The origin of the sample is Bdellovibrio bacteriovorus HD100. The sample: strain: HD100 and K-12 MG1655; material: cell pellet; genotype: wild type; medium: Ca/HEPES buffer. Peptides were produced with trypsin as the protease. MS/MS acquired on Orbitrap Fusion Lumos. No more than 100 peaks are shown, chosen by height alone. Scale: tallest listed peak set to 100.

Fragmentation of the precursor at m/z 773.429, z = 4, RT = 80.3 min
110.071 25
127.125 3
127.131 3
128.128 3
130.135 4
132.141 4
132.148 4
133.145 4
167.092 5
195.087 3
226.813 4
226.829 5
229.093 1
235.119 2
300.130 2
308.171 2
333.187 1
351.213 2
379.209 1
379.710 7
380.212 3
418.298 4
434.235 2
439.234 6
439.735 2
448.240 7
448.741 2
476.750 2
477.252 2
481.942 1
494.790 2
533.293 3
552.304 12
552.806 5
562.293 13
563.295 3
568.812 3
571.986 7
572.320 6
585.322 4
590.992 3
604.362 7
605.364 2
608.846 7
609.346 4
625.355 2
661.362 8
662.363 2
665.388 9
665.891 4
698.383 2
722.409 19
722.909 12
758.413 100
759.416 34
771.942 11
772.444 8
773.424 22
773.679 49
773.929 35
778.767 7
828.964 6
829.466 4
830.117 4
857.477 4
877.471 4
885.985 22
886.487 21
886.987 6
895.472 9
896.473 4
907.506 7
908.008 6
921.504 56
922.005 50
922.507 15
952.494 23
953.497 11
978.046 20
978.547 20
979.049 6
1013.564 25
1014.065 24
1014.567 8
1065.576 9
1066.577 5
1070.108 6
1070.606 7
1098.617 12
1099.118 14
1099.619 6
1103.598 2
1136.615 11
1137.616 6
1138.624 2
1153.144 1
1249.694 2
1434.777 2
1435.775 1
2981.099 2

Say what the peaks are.
333.19  y3
434.24  y4
562.29  y6
661.36  y7
758.41  y8
379.71  y8 2+
895.47  y9
448.24  y9 2+
952.49  y10
476.75  y10 2+
1065.58  y11
533.29  y11 2+
1136.62  y12
568.81  y12 2+
1249.69  y13
625.36  y13 2+
1434.78  y16
418.30  b1
604.36  b3
494.79  b6 2+
1103.60  b7
552.30  b7 2+
608.85  b8 2+
665.39  b9 2+
722.41  b10 2+
828.96  b12 2+
857.48  b13 2+
885.99  b14 2+
921.50  b15 2+
978.05  b16 2+
1013.56  b17 2+
1070.11  b18 2+
1098.62  b19 2+
439.23  y9-H2O 2+
773.42  p 4+
167.09  internal GH-CO
195.09  internal GH
229.09  internal NGG
235.12  internal HP
300.13  internal NGGA
308.17  internal LGH
379.21  internal ALGH
110.07  imm(H)
127.13  tag reporter
127.13  tag reporter
128.13  tag reporter
130.14  tag reporter
132.14  tag reporter
132.15  tag reporter
133.15  tag reporter
380.21  y8 2+ isotope
439.74  y9-H2O 2+ isotope
448.74  y9 2+ isotope
477.25  y10 2+ isotope
552.81  b7 2+ isotope
563.30  y6 isotope
605.36  b3 isotope
609.35  b8 2+ isotope
662.36  y7 isotope
665.89  b9 2+ isotope
722.91  b10 2+ isotope
759.42  y8 isotope
773.68  p 4+ isotope
773.93  p 4+ 2nd isotope
829.47  b12 2+ isotope
886.49  b14 2+ isotope
886.99  b14 2+ 2nd isotope
896.47  y9 isotope
922.01  b15 2+ isotope
922.51  b15 2+ 2nd isotope
953.50  y10 isotope
978.55  b16 2+ isotope
979.05  b16 2+ 2nd isotope
1014.07  b17 2+ isotope
1014.57  b17 2+ 2nd isotope
1066.58  y11 isotope
1070.61  b18 2+ isotope
1099.12  b19 2+ isotope
1099.62  b19 2+ 2nd isotope
1137.62  y12 isotope
1138.62  y12 2nd isotope
1435.78  y16 isotope

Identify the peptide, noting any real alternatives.
1) [+304.2071]-IGEIRDDILNVNGGAIALGHPVGATGTR, confident, 99%

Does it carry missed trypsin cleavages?
Cleavage was missed after R5, for a total of 1.

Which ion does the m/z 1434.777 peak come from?
m/z 1434.777 is due to y16, that is, the last 16 residues (GGAIALGHPVGATGTR), charge 1+.

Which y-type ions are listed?
y3, y4, y6, y7, y8, y9, y10, y11, y12, y13 and y16.